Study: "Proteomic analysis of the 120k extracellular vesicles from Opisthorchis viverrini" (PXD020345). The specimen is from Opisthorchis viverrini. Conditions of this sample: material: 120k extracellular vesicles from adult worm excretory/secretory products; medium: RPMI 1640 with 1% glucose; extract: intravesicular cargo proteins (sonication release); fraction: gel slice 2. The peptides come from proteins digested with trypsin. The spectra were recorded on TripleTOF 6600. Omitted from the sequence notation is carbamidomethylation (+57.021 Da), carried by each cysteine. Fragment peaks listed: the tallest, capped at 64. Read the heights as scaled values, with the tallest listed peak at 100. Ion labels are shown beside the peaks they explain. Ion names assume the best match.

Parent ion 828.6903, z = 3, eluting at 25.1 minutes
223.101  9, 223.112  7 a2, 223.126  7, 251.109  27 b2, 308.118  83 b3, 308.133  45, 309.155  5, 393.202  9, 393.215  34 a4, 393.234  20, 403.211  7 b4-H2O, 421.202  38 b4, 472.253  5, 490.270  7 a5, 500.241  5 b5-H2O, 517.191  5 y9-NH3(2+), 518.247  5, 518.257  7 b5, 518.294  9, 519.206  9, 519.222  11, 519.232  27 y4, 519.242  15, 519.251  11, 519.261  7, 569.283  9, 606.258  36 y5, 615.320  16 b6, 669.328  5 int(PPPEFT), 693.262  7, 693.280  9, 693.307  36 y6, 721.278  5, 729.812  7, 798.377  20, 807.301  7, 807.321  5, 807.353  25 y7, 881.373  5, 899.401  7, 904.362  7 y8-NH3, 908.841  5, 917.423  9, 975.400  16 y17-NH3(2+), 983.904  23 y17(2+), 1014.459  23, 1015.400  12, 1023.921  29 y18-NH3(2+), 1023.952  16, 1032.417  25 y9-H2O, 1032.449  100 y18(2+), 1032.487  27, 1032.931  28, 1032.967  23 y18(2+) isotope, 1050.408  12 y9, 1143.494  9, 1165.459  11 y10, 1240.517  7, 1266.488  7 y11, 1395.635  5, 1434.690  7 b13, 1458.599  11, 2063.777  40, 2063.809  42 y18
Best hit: SYGLPPPEFTETDENNSSPSCR
Assignment confidence: firm
Formula: C104H154N28O41S | Cleavages seen: 12 of 21 | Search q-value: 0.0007 | Observed mass: 2483.049 Da | Order not fixed by the main ion series: S1-Y2, P7-E11, E14-N15, P19-R22